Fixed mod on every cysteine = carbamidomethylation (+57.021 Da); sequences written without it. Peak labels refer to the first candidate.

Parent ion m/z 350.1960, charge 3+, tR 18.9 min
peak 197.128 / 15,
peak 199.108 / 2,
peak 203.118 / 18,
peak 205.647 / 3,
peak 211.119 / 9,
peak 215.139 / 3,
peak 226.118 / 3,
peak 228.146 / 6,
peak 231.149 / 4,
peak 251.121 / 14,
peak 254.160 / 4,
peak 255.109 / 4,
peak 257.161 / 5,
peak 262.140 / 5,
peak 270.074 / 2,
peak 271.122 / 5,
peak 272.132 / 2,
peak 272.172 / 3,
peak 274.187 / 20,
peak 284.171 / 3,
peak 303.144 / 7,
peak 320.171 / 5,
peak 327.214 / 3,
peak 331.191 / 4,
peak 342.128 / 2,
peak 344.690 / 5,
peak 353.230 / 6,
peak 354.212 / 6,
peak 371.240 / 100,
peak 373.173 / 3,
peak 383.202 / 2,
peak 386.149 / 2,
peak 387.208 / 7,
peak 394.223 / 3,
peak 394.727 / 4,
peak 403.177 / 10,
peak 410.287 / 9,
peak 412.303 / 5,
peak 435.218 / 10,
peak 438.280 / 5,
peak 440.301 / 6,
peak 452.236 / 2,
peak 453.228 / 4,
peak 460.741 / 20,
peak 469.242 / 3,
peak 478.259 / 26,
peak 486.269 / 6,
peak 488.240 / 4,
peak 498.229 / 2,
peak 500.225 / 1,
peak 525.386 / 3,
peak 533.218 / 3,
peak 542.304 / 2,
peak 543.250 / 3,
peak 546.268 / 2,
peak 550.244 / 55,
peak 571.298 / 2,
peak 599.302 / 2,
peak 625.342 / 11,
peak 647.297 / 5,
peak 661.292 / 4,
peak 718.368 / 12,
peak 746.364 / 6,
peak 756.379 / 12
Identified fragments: y2 +VR at 274.19, y3 +P at 371.24, y4 +D at 486.27, y6++ +MR at 387.21, y7++ +F at 460.74, y2-NH3 at 257.16, y3-H2O at 353.23, y3-NH3 at 354.21, y4-NH3 at 469.24, y5-NH3 at 625.34, y6-NH3 at 756.38, int(MRD) at 403.18, int(FMR) at 435.22, int(MRDP) at 500.23, int(FMRD) at 550.24
Call: KFMRDPVR (confidence 99%)
Precursor error: +1.3 ppm; Matched intensity: 52%; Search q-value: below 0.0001; Observed mass: 1047.566 Da; Order taken from the database: M3-R4, V7-R8

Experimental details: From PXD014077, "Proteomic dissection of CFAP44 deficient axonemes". The sample under study is from Leishmania mexicana MHOM/GT/2001/U1103. Cleaved with trypsin. Instrument: Q Exactive, HCD.